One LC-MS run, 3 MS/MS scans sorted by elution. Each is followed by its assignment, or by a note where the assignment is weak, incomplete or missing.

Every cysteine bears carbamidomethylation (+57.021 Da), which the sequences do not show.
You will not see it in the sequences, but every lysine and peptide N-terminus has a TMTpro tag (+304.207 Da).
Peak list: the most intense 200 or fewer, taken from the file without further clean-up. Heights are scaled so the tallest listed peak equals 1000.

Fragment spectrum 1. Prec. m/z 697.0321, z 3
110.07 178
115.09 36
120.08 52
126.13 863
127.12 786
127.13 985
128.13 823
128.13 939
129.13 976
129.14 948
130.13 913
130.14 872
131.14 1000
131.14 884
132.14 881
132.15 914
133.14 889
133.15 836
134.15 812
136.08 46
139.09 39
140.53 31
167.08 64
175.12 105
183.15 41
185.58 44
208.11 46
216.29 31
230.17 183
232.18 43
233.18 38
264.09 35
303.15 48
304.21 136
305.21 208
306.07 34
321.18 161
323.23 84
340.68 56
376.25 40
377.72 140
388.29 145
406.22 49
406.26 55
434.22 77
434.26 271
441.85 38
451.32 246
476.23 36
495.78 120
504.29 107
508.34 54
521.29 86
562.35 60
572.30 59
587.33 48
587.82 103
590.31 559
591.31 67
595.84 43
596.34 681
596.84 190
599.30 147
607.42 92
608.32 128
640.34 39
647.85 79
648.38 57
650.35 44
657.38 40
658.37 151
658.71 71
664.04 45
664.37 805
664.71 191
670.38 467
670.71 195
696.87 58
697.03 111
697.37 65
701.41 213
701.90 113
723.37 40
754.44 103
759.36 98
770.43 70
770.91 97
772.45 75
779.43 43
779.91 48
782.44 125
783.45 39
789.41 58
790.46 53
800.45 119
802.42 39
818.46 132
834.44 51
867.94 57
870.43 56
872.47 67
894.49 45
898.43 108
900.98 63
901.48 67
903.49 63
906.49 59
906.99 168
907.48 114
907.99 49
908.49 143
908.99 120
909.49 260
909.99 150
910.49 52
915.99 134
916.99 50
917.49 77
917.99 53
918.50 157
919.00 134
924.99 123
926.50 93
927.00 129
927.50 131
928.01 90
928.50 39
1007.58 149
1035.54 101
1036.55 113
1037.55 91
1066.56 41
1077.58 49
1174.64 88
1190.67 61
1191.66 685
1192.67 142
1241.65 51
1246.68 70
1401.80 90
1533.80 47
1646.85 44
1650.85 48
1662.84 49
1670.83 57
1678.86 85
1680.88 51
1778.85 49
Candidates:
- ESS[Phospho]PIPSPTSDRK, almost certain
Modified residues: phosphorylation on S3
Chemical formula: C74[13C]14H148N19[15N]4O32P
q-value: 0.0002
From protein: Spectrin beta chain, non-erythrocytic 1 (SPTBN1, Q01082)
Location: 2163-2175
Species: Homo sapiens
Order not shown by the fragments: P4-I5, P6-S7, P8-D11
Labelled peaks:
* 131.14 = reporter
* 127.13 = reporter
* 129.13 = reporter
* 129.14 = reporter
* 128.13 = reporter
* 132.15 = reporter
* 130.13 = reporter
* 133.14 = reporter
* 131.14 = reporter
* 132.14 = reporter
* 130.14 = reporter
* 126.13 = reporter
* 133.15 = reporter
* 128.13 = reporter
* 134.15 = reporter
* 664.37 = precursor-H3PO4^3
* 127.12 = reporter
* 1191.66 = y8
* 596.34 = y8^2
* 590.31 = b3-H3PO4
* 434.26 = b1
* 451.32 = y1
* 701.41 = y10^2
* 305.21 = whole tag
* 664.71 = precursor-H3PO4^3+i
* 596.84 = y8^2+i
* 1007.58 = y6
* 1192.67 = y8+i
* 304.21 = y2^2
* 495.78 = y6-NH3^2
* 800.45 = b5-H3PO4
* 701.90 = y10^2+i
* 697.03 = precursor^3
* 898.43 = b5
* 504.29 = y6^2
* 587.82 = y8-NH3^2
* 770.91 = b12-H3PO4^2
* 607.42 = y2
* 1401.80 = y10
* 1174.64 = y8-NH3
* 521.29 = b2
* 591.31 = b3-H3PO4+i
* 697.37 = precursor^3+i
* 870.43 = a5
* 406.26 = a1
* 1077.58 = y7-NH3
* 587.33 = y8-H2O^2
* 779.43 = y12-H3PO4^2

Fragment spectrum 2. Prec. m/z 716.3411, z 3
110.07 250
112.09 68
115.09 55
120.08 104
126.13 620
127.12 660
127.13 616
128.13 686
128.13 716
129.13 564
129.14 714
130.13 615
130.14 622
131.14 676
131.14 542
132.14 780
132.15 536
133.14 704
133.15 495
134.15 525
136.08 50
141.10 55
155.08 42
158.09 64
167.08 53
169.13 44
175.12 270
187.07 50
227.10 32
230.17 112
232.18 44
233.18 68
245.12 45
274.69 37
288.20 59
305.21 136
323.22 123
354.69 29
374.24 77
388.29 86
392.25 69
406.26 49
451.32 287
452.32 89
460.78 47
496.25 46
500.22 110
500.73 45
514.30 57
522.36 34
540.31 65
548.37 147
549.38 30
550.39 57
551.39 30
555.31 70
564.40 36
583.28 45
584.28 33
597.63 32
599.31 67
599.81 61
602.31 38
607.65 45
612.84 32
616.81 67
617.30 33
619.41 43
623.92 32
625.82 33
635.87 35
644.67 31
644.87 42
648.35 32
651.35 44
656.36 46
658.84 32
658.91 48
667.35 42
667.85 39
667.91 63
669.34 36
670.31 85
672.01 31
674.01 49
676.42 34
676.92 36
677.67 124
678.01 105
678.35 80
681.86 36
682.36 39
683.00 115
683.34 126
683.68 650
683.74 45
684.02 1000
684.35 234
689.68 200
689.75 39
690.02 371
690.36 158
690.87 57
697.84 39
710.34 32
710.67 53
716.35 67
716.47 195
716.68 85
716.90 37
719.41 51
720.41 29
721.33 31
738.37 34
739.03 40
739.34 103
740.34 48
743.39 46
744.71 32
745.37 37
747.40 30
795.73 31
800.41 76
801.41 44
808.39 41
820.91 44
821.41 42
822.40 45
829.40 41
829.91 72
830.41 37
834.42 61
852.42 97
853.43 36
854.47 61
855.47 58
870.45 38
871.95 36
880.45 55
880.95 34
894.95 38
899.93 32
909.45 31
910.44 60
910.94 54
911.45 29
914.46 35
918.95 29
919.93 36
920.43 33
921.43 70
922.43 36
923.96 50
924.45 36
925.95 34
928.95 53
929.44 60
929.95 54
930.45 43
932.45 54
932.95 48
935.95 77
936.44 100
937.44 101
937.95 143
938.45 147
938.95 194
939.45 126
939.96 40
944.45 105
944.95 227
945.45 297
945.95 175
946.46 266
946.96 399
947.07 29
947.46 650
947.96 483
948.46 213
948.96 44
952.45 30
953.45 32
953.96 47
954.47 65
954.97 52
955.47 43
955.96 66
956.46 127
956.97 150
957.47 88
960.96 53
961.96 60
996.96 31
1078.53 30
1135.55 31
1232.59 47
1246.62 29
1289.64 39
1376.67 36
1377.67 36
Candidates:
- SYTSGPGSRIS[Phospho]SSSFSR, more likely than not
- SYTSGPGSRISS[Phospho]SSFSR, less likely
From protein: Keratin, type II cytoskeletal 8 (KRT8, P05787)
Location: 24-40
Species: Homo sapiens
Labelled peaks for the leading candidate:
* 684.02 = precursor-H3PO4^3+i
* 132.14 = reporter
* 128.13 = reporter
* 129.14 = reporter
* 133.14 = reporter
* 128.13 = reporter
* 131.14 = reporter
* 127.12 = reporter
* 683.68 = precursor-H3PO4^3
* 130.14 = reporter
* 126.13 = reporter
* 127.13 = reporter
* 130.13 = reporter
* 129.13 = reporter
* 131.14 = reporter
* 132.15 = reporter
* 134.15 = reporter
* 133.15 = reporter
* 175.12 = y1
* 684.35 = precursor-H3PO4^3+2i
* 305.21 = whole tag
* 120.08 = imm F
* 852.42 = y8-H3PO4
* 670.31 = y6
* 800.41 = b5
* 555.31 = b2
* 392.25 = b1
* 112.09 = imm R-NH3
* 599.31 = b9^2
* 158.09 = y1-NH3
* 599.81 = b9^2+i
* 136.08 = imm Y
* 656.36 = b3
* 496.25 = y4
* 743.39 = b4
* 583.28 = y5
* 245.12 = y2-NH3
* 801.41 = b5+i
* 820.91 = b14-H3PO4^2
* 821.41 = b14-H3PO4^2+i
* 829.40 = y16-H3PO4^2
* 853.43 = y8-H3PO4+i
* 584.28 = y5+i

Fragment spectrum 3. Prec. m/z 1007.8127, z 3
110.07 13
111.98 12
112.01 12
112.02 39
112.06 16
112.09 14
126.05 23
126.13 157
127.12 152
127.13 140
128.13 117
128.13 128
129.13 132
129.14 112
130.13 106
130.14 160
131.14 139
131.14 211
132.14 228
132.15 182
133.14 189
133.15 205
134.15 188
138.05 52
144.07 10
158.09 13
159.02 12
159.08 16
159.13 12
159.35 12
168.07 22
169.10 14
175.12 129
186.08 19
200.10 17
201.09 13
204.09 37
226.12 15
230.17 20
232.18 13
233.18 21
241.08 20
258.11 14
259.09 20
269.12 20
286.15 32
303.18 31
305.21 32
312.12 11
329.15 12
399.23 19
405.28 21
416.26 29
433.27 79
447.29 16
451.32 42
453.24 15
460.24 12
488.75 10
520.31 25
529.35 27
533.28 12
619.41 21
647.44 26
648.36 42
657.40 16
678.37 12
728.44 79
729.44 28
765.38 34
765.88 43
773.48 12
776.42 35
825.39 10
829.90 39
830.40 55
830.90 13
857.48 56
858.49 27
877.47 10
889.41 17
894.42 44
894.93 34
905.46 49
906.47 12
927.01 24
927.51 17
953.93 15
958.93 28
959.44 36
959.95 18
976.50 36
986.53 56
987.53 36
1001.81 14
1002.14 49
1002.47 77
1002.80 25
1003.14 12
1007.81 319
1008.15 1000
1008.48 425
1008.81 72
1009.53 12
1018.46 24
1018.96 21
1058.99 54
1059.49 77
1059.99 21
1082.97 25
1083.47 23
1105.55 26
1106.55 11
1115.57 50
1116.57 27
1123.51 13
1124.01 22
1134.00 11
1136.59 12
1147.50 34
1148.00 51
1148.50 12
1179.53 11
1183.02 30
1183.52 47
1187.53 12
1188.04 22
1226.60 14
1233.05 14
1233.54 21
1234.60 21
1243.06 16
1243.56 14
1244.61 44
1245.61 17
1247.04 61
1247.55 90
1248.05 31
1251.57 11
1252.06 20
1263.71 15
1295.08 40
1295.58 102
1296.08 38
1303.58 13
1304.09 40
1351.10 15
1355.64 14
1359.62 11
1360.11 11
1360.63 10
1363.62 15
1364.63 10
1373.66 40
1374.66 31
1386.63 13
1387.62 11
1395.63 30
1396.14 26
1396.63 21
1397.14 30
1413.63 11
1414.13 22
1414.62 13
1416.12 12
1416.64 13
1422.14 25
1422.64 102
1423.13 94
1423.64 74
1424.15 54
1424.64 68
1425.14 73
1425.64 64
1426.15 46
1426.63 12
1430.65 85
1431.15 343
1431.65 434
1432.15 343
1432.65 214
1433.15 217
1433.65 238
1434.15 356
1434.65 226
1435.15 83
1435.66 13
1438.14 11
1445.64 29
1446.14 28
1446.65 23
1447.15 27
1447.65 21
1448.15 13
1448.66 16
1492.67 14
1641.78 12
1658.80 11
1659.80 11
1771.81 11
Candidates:
- QSQQEAEEEEREEEEEAQIIQR, almost certain
Modified residues: only the fixed ones
Chemical formula: C116[13C]7H198N34[15N]2O52
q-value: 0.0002
From protein: Something about silencing protein 10 (UTP3, Q9NQZ2)
Location: 149-170
Species: Homo sapiens
Order not shown by the fragments: none
Labelled peaks:
* 1008.15 = precursor^3+i
* 1008.48 = precursor^3+2i
* 1007.81 = precursor^3
* 132.14 = reporter
* 131.14 = reporter
* 133.15 = reporter
* 133.14 = reporter
* 134.15 = reporter
* 132.15 = reporter
* 130.14 = reporter
* 126.13 = reporter
* 127.12 = reporter
* 127.13 = reporter
* 131.14 = reporter
* 129.13 = reporter
* 175.12 = y1
* 128.13 = reporter
* 128.13 = reporter
* 129.14 = reporter
* 130.13 = reporter
* 1295.58 = y21^2+i
* 1247.55 = b18^2+i
* 433.27 = b1
* 728.44 = y6
* 1002.47 = precursor-NH3^3+i
* 1059.49 = y17^2+i
* 1008.81 = precursor^3+3i
* 1247.04 = b18^2
* 857.48 = y7
* 986.53 = y8
* 830.40 = y13^2+i
* 1058.99 = y17^2
* 1148.00 = b16^2+i
* 1115.57 = y9
* 905.46 = b5
* 1002.14 = precursor-NH3^3
* 1183.52 = b17^2+i
* 1244.61 = y10
* 894.42 = y14^2
* 765.88 = y12^2+i
* 648.36 = b3
* 1295.08 = y21^2
* 1373.66 = y11
* 829.90 = y13^2
* 1296.08 = y21^2+2i
* 987.53 = y8+i
* 976.50 = b6
* 776.42 = b4
* 1147.50 = b16^2
* 894.93 = y14^2+i
* 765.38 = y12^2
* 305.21 = whole tag
* 286.15 = y2-NH3
* 1374.66 = y11+i
* 1248.05 = b18^2+2i
* 303.18 = y2
* 1183.02 = b17^2
* 416.26 = y3
* 729.44 = y6+i
* 858.49 = y7+i
* 529.35 = y4
* 1116.57 = y9+i
* 1105.55 = b7
* 520.31 = b2
* 1002.80 = precursor-NH3^3+2i
* 1082.97 = b15^2
* 1018.46 = b14^2
* 1083.47 = b15^2+i
* 1124.01 = y18^2+i
* 1059.99 = y17^2+2i
* 405.28 = a1
* 1018.96 = b14^2+i
* 1234.60 = b8
* 241.08 = int. EE-H2O
* 1252.06 = y20^2+i
* 259.09 = int. EE
* 399.23 = y3-NH3
* 1245.61 = y10+i
* 889.41 = b12^2
* 200.10 = int. AQ
* 1243.06 = y20-NH3^2
* 657.40 = y5
* 953.93 = b13^2
* 1363.62 = b9
* 1001.81 = precursor-H2O^3
* 258.11 = int. QE
* 1355.64 = y11-H2O
* 112.09 = imm R-NH3
* 1492.67 = b10
* 1243.56 = y20-NH3^2+i
* 1226.60 = y10-H2O
* 1123.51 = y18^2
* 158.09 = y1-NH3
* 830.90 = y13^2+2i
* 1303.58 = b19^2
* 201.09 = int. EA
* 1641.78 = y13-NH3
* 1148.50 = b16^2+2i
* 1003.14 = precursor-NH3^3+3i
* 1187.53 = y19^2
* 906.47 = b5+i
* 329.15 = int. QEA
* 1251.57 = y20^2
* 1106.55 = b7+i
* 1659.80 = y13+i
* 1658.80 = y13
* 1364.63 = b9+i
* 877.47 = a5

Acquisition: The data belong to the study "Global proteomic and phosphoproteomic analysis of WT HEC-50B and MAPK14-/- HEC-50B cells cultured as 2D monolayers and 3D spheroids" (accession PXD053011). Sample source (organism): Homo sapiens. Sample details: strain: HEC-50B; material: cells; time: 12 days culture; extract: phosphopeptides (Fe-NTA enrichment); mixed conditions: wild type and MAPK14 knockout, 2D monolayer and 3D spheroid; fraction: 1. Cleaved with trypsin. Note that the data were acquired on Orbitrap Exploris 480 with HCD fragmentation.